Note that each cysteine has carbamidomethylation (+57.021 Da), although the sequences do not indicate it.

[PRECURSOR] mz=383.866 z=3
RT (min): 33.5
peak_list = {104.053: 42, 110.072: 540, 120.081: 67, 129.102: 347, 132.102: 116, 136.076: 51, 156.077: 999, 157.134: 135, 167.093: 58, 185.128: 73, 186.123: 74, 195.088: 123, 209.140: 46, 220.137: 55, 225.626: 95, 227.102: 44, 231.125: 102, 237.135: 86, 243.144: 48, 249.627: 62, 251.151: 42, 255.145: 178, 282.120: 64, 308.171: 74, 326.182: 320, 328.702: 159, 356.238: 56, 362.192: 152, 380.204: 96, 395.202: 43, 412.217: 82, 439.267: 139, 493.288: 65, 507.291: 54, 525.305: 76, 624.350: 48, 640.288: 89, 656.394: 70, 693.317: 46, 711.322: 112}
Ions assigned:
156.08 → y1
110.07 → H immonium
326.18 → y3
255.15 → y2
439.27 → y4
157.13 → internal-AI-CO
195.09 → internal-GH
711.32 → b8
640.29 → b7
237.14 → y2-H2O
308.17 → b3
185.13 → internal-AI
282.12 → internal-GHS
167.09 → internal-GH-CO
220.14 → y4++
624.35 → y7
693.32 → b8-H2O
395.20 → b4
104.05 → M immonium
Peptide: IGHSMGGAIAVH, 99%
Chemical formula: C49H80N16O14S
Calculated mass: 1148.5761 Da
Intensity explained: 63%
Backbone bonds with an ion: 8 of 11
Source protein: Protein phosphatase methylesterase 1 (PPME1, Q9Y570)
Residues: 153-164
Neutral mass: 1148.576 Da
Residues whose order the peaks leave open: I1-H3

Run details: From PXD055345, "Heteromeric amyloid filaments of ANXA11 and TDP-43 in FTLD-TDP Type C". The material is from Homo sapiens. Conditions of this sample: material: prefrontal cortex, sarkosyl-insoluble filament extract; clinical group: FTLD-TDP type C; extract: sarkosyl-insoluble, chymotrypsin digest; fraction: 3. Proteins were digested with chymotrypsin. MS2 spectra: HCD, acquired on Q Exactive Plus.